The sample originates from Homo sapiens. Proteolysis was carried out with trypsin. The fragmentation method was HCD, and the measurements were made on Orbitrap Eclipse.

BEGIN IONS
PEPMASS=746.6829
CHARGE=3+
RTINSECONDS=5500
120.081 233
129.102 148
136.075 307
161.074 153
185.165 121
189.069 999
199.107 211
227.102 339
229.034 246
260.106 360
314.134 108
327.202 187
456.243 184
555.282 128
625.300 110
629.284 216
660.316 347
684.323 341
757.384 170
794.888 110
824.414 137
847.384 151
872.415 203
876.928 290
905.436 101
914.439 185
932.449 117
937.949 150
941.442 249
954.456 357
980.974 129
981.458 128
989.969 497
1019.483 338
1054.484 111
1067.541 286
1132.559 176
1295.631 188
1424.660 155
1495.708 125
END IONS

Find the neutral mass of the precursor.
2237.027 Da, i.e. (m/z − 1.00728) × 3.

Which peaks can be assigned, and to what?
629.284,y6
757.384,y7
872.415,y8
1019.483,y9
1132.559,y10
1295.631,y11
1424.660,y12
1495.708,y13
876.928,y16^2
941.442,y17^2
989.969,y18^2
660.316,y18^3
189.069,b2
260.106,b3
980.974,b18^2
824.414,y15-H2O^2
932.449,y17-H2O^2
981.458,y18-NH3^2
161.074,a2
199.107,int PE-CO
227.102,int PE
314.134,int PES
120.081,immonium F
136.075,immonium Y

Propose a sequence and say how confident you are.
{"MGAPESGLAEYLFDKHTLGDS": "confident, 99%"}